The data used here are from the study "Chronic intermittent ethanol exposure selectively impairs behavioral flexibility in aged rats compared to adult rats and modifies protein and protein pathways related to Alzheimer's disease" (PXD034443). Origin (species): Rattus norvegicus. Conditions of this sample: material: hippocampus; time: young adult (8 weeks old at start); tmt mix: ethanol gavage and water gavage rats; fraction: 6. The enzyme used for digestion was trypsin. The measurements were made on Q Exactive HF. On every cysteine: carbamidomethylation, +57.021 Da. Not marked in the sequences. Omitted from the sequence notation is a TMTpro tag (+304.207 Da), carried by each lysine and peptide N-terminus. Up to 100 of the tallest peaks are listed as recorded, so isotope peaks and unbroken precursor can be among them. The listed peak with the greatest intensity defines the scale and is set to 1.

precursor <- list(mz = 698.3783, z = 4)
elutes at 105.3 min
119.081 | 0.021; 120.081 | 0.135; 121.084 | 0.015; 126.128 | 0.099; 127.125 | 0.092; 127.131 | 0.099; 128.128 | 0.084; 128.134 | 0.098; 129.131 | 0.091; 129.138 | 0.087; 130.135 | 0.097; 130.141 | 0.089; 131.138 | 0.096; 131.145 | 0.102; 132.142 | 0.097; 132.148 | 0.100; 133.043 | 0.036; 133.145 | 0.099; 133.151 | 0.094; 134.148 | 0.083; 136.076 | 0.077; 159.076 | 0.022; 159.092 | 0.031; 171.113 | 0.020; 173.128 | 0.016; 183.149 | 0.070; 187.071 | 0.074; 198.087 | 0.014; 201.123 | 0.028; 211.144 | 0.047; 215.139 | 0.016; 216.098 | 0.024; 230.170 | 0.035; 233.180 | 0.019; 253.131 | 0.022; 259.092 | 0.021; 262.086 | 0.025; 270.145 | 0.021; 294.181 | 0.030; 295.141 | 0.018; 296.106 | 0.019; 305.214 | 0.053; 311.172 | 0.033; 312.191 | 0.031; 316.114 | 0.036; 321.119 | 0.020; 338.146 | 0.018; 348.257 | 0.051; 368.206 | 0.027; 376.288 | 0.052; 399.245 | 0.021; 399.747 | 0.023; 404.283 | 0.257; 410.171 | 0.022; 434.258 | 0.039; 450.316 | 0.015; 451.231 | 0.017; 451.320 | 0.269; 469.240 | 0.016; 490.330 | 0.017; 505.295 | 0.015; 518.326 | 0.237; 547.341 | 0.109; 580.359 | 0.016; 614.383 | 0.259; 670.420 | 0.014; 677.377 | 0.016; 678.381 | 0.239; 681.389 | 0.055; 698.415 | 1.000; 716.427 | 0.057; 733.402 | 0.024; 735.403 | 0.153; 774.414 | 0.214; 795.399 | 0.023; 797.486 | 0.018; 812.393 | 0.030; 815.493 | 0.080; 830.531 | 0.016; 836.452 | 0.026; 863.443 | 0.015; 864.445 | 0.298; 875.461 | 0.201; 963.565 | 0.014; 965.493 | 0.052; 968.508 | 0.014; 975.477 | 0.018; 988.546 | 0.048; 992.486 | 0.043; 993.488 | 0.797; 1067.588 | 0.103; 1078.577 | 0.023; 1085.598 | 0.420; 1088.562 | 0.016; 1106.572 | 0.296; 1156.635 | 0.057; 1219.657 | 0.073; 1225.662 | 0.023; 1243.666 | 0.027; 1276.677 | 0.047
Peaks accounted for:
451.32 y1 +K
614.38 y2 +Y
774.41 y3 +C
875.46 y4 +T
988.55 y5 +L
1085.60 y6 +P
1156.64 y7 +A
1243.67 y8 +S
434.26 b1 +E
547.34 b2 +L
678.38 b3 +M
735.40 b4 +G
864.45 b5 +E
993.49 b6 +E
1106.57 b7 +I
1219.66 b8 +L
1276.68 b9 +G
1067.59 y6-H2O
1225.66 y8-H2O
975.48 b6-H2O
1088.56 b7-H2O
836.45 a5
965.49 a6
1078.58 a7
159.08 AS internal
171.11 LG internal
173.13 SL-CO internal
183.15 PL-CO internal
187.07 GE internal
198.09 GAS-H2O internal
201.12 SL internal
211.14 PL internal
215.14 LT internal
216.10 GAS internal
259.09 EE internal
262.09 TC internal
294.18 PLT-H2O internal
312.19 PLT internal
316.11 GEE internal
133.04 C(cam) immonium
136.08 Y immonium
305.21 whole tag
126.13 tag reporter
127.13 tag reporter
127.13 tag reporter
128.13 tag reporter
128.13 tag reporter
129.13 tag reporter
129.14 tag reporter
130.14 tag reporter
130.14 tag reporter
131.14 tag reporter
131.15 tag reporter
132.14 tag reporter
132.15 tag reporter
133.15 tag reporter
133.15 tag reporter
134.15 tag reporter
Call: ELMGEEILGASLSAPLTCYK (high)
PTMs: only the fixed ones
Monoisotopic mass: 2789.4840 Da
Precursor error: +0.0 ppm
Explained intensity: 70%
Bonds covered: 17 of 19
Order taken from the database: A10-L12